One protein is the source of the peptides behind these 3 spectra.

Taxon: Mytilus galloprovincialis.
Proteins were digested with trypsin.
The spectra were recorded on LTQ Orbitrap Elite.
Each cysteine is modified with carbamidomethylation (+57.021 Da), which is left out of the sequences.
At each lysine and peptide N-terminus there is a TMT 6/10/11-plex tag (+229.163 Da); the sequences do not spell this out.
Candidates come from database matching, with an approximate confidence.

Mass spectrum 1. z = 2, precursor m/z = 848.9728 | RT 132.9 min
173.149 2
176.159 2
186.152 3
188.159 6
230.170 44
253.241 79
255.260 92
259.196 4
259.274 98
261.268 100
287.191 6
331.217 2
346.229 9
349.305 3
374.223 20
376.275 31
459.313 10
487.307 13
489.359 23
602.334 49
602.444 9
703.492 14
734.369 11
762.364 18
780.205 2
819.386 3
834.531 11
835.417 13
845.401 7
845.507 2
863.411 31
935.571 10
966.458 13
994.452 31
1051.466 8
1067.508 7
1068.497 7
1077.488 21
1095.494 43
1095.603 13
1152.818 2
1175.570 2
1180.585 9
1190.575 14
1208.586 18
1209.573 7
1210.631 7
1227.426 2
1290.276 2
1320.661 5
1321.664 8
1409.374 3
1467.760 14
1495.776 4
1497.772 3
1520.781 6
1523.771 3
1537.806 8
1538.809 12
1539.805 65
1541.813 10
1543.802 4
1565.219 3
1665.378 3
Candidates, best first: {"GSIDCTMTIIK": 0.99}
Annotated peaks: 602.33 (b4) | 230.17 (cleaved tag) | 1095.49 (b8) | 376.28 (y1) | 863.41 (b6) | 994.45 (b7) | 489.36 (y2) | 1077.49 (b8-H2O) | 374.22 (b2) | 1208.59 (b9) | 762.36 (b5) | 1190.58 (b9-H2O) | 703.49 (y4) | 966.46 (a7) | 1095.60 (y7) | 835.42 (a6) | 487.31 (b3) | 834.53 (y5) | 734.37 (a5) | 459.31 (a3) | 935.57 (y6) | 346.23 (a2) | 1180.59 (a9) | 602.44 (y3) | 1321.66 (b10) | 1210.63 (y8) | 1067.51 (a8) | 845.40 (b6-H2O) | 287.19 (b1) | 259.20 (a1)

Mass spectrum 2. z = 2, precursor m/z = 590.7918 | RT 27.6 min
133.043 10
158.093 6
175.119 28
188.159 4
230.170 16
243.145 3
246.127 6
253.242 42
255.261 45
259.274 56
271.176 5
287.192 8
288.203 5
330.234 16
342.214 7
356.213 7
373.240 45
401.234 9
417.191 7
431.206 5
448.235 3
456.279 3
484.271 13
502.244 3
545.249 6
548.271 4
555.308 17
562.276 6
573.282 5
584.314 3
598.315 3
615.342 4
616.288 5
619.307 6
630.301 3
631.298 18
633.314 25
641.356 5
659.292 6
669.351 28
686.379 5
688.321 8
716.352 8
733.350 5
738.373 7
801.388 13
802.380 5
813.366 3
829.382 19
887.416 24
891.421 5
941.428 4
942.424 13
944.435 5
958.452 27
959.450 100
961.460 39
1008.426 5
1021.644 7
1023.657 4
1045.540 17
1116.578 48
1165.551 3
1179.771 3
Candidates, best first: {"GNM[Oxidation]ANCIR": 0.99}
Annotated peaks: 373.24 (a2) | 669.35 (b5-CH4SO) | 175.12 (y1) | 633.31 (y5) | 829.38 (b6-CH4SO) | 555.31 (b4-CH4SO) | 230.17 (cleaved tag) | 484.27 (b3-CH4SO) | 133.04 (imm C(cam)) | 401.23 (b2) | 716.35 (y6-CH4SO) | 287.19 (b1) | 562.28 (y4) | 158.09 (y1-NH3) | 619.31 (b4) | 545.25 (y4-NH3) | 271.18 (y2-NH3) | 431.21 (y3-NH3) | 733.35 (b5) | 288.20 (y2) | 616.29 (y5-NH3) | 548.27 (b3) | 448.24 (y3)

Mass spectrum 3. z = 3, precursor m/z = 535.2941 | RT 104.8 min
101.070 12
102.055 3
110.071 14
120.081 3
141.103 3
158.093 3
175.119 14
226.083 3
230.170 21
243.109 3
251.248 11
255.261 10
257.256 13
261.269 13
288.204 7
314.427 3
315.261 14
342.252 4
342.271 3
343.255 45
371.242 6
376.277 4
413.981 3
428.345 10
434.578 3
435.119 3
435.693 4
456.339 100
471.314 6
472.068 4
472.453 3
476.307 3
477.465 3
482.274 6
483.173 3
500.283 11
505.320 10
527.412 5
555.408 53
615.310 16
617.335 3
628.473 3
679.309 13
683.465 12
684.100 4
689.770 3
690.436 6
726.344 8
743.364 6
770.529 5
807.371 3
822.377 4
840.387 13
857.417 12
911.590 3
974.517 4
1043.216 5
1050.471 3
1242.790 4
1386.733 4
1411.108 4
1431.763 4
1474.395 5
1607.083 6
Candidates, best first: {"LLVQNQDEM[Oxidation]LR": 0.99}
Annotated peaks: 456.34 (b2) | 555.41 (b3) | 343.26 (b1) | 230.17 (cleaved tag) | 615.31 (y5-CH4SO) | 175.12 (y1) | 315.26 (a1) | 679.31 (y5) | 857.42 (y7-CH4SO) | 101.07 (imm Q) | 683.47 (b4) | 500.28 (y4-CH4SO) | 428.35 (a2) | 288.20 (y2) | 371.24 (y3-CH4SO) | 527.41 (a3) | 158.09 (y1-NH3) | 807.37 (y6) | 243.11 (internal-QN) | 102.06 (imm E)

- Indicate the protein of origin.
  ADP/ATP translocase (MGAL_10B012675, A0A8B6GV47).

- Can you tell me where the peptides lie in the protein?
  LLVQNQDEMLR (33-43), GNMANCIR (73-80), GSIDCTMTIIK (249-259).

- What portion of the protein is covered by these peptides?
  Out of 303 residues, 30; that is 10%.